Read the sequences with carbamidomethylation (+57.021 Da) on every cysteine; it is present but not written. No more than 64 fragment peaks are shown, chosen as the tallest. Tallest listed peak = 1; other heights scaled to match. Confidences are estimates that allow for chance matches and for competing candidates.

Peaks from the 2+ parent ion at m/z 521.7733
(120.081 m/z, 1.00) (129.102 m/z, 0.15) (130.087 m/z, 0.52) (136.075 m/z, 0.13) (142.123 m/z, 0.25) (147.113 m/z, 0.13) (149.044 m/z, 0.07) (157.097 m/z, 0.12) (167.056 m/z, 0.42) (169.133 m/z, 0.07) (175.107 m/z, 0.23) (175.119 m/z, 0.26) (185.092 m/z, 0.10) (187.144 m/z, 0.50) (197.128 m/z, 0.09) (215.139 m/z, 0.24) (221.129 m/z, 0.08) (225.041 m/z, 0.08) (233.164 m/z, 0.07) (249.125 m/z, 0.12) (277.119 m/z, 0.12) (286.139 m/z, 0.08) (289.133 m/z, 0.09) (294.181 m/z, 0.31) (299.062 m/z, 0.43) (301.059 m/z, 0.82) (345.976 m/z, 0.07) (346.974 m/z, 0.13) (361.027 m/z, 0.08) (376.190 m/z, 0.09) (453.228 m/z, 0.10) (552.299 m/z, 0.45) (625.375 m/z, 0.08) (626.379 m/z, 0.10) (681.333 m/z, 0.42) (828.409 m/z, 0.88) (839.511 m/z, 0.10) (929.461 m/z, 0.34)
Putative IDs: {"LTFEVFMR": "99%"}
Modified residues: none
Formula: C49H75N11O12S
Calculated monoisotopic mass: 1041.5317 Da
Error: +0.3 ppm
Intensity explained: 51%
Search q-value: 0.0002
Organism: Solanum lycopersicum
Order not fixed by the main ion series: F6-M7
Labelled peaks: {"Imm-F": 120.081, "y(1)": 175.119, "a(2)": 187.144, "b(2)-H2O": 197.128, "b(2)": 215.139, "int TF-CO": 221.129, "int TF": 249.125, "int FE": 277.119, "y(2)-NH3": 289.133, "int FEV": 376.190, "y(3)": 453.228, "y(4)": 552.299, "y(5)": 681.333, "y(6)": 828.409, "y(7)": 929.461}

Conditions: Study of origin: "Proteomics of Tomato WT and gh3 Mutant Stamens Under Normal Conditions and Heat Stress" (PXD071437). The sample was prepared from Solanum lycopersicum. Proteomes of tomato Micro-Tom wild type and gh3 mutant stamens are compared. Stamens from 10 mm buds were sampled under normal conditions and after 5 days of heat stress. The design tests genotype and heat effects. Sample conditions: strain: Micro-Tom; material: stamens from 10 mm floral buds. Proteins were digested with trypsin. Run on Q Exactive.